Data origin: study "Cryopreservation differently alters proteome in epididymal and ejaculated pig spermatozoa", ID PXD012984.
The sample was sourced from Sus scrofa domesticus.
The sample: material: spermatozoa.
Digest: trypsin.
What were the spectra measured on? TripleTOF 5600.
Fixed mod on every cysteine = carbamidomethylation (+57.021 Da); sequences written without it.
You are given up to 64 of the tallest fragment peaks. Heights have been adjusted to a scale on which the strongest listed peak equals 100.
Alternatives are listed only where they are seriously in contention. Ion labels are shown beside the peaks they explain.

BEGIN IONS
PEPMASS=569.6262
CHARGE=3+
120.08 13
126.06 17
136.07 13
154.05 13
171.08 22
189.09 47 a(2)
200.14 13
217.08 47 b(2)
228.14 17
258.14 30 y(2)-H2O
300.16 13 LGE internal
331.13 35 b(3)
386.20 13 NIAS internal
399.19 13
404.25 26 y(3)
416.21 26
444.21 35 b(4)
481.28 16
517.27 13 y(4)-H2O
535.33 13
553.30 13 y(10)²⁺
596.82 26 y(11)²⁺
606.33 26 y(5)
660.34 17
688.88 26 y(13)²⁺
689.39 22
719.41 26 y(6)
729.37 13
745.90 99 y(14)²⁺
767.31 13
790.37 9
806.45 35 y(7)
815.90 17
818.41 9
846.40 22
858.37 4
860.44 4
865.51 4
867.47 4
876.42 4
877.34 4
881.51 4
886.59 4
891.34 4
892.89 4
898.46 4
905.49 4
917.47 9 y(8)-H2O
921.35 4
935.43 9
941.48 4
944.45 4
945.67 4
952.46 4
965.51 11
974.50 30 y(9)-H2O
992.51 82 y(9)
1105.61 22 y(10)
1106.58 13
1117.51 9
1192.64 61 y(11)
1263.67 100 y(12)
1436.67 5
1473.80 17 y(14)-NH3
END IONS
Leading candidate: SENIASLGESLAMKEK (very high, 99%)
Calculated monoisotopic mass: 1705.8557 Da; Error: +0.7 ppm; Intensity explained: 67%; Bonds covered: 10 of 15; Species: Sus scrofa; Precursor neutral mass: 1705.857 Da; Order not fixed by the main ion series: S1-E2, G8-E9, A12-M13, K14-K16